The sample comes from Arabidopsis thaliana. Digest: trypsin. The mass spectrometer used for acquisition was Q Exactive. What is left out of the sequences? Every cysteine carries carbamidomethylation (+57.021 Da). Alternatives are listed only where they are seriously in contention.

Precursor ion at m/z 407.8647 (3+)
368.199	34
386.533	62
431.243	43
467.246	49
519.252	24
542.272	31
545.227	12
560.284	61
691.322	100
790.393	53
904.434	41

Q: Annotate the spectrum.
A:
y3 +HFK: 431.243
y4 +E: 560.284
y5 +M: 691.322
y6 +V: 790.393
y7 +N: 904.434
y4-H2O: 542.272
parent-CH4SO+++: 386.533

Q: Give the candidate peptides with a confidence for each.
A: GM(ox)LNVMEHFK
P(correct): 0.99

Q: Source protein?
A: Myrosinase 2 (TGG2, Q9C5C2), residues 409 to 418; number of other genes with the same peptide: 4.

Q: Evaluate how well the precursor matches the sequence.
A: The m/z should be 407.8633 in theory, so the error is +3.3 ppm.

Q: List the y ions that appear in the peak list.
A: y3, y4, y5, y6 and y7.